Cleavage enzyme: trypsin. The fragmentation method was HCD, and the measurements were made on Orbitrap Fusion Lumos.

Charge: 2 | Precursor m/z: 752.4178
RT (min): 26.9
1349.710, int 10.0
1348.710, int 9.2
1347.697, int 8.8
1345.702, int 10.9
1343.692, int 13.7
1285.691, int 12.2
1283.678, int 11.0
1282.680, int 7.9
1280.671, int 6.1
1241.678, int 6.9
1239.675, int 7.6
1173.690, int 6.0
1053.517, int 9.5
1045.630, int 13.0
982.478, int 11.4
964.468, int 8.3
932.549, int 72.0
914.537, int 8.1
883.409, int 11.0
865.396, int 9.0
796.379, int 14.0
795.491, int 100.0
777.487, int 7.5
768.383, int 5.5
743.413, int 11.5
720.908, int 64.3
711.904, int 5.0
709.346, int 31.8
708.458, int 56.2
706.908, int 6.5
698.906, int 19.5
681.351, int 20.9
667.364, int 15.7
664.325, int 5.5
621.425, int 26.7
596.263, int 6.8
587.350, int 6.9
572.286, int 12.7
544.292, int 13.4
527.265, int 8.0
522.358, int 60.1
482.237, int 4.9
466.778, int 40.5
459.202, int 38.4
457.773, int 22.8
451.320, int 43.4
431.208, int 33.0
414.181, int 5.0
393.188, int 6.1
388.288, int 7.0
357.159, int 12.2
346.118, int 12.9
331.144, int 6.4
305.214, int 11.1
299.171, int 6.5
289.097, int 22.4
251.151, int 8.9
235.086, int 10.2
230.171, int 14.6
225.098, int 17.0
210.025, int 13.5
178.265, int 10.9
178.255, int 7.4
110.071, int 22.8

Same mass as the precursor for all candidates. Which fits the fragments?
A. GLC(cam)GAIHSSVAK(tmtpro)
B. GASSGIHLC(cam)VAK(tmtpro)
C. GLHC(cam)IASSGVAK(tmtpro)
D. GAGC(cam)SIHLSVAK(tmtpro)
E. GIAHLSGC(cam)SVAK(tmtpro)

A
b and y ion matches: 20 for A, 7 for B, 8 for C, 10 for D and 10 for E.

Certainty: confident
Matched peaks:
110.071  Imm-H
225.098  internal-HS
251.151  internal-IH
289.097  internal-C(cam)GA
305.214  intact tag
331.144  b(3)
431.208  a(5)
451.320  y(1)
457.773  y(6)-H2O^2
459.202  b(5)
466.778  y(6)^2
522.358  y(2)
527.265  b(11)^2
544.292  a(6)
572.286  b(6)
587.350  y(9)^2
621.425  y(3)
667.364  y(10)^2
681.351  a(7)
708.458  y(4)
709.346  b(7)
743.413  p-H2O^2
768.383  a(8)
777.487  y(5)-H2O
795.491  y(5)
796.379  b(8)
865.396  b(9)-H2O
883.409  b(9)
914.537  y(6)-H2O
932.549  y(6)
964.468  b(10)-H2O
982.478  b(10)
1045.630  y(7)
1053.517  b(11)
1173.690  y(9)